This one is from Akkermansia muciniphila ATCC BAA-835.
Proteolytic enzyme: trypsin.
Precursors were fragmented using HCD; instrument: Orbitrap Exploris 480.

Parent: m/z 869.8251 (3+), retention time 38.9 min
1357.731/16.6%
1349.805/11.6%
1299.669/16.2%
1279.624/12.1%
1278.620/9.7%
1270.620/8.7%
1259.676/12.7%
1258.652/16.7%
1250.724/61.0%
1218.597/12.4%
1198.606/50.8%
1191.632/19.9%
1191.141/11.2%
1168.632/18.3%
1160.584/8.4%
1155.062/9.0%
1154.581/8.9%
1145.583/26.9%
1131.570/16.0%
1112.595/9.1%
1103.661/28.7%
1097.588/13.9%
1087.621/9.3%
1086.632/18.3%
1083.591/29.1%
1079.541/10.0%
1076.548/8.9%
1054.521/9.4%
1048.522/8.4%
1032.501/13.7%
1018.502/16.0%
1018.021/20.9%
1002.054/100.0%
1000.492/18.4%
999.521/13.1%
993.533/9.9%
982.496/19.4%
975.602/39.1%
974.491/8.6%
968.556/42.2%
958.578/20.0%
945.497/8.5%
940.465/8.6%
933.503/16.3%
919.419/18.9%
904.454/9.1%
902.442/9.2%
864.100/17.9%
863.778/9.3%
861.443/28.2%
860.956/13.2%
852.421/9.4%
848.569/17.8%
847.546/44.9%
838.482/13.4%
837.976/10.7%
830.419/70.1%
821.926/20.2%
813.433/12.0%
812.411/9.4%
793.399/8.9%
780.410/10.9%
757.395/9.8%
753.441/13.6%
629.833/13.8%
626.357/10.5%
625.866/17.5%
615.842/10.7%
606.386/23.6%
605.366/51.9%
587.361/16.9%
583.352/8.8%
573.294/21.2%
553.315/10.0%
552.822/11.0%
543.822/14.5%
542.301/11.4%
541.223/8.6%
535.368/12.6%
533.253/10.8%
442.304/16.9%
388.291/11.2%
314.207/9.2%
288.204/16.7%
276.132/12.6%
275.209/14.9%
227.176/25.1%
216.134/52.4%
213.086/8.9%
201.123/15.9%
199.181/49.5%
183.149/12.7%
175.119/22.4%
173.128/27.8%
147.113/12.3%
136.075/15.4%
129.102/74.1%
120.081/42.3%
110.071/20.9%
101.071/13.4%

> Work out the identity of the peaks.
147.113 [y1 +K]; 275.209 [y2 +K]; 388.291 [y3 +L]; 535.368 [y4 +F]; 606.386 [y5 +A]; 847.546 [y8 +GAL]; 975.602 [y9 +Q]; 1103.661 [y10 +Q]; 1250.724 [y11 +F]; 625.866 [y11^2+]; 1349.805 [y12 +V]; 837.976 [y15^2+ +PDL]; 1002.054 [y19^2+]; 1083.591 [y20^2+ +Y]; 1191.141 [y22^2+ +SK]; 227.176 [b2 +LI]; 314.207 [b3 +S]; 442.304 [b4 +K]; 605.366 [b5 +Y]; 933.503 [b9]; 1145.583 [b11 +PD]; 573.294 [b11^2+]; 1258.652 [b12 +L]; 629.833 [b12^2+]; 1357.731 [b13 +V]; 129.102 [y1-H2O]; 958.578 [y9-NH3]; 1086.632 [y10-NH3]; 543.822 [y10-NH3^2+]; 993.533 [y19-NH3^2+]; 587.361 [b5-H2O]; 199.181 [a2]; 173.128 [internal-IS-CO]; 201.123 [internal-IS]; 213.086 [internal-PD]; 216.134 [internal-SK]; 276.132 [internal-FQ]; 541.223 [internal-PGSSPD]; 101.071 [imm. Q]; 120.081 [imm. F]; 136.075 [imm. Y]; 838.482 [y15^2+ 13C]

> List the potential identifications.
{"LISKYPGSSPDLVFQQGALAFLKK": "near certain"}
Probable second peptide in the scan: VRVLDGIKMEAVMAEPDAVNALIR, charge 3, m/z 870.81; its peaks: 175.119 [y1]; 288.204 [y2]; 583.352 [b5]; 968.556 [y9]; 1097.588 [y10]; 1168.632 [y11]; 1299.669 [y12]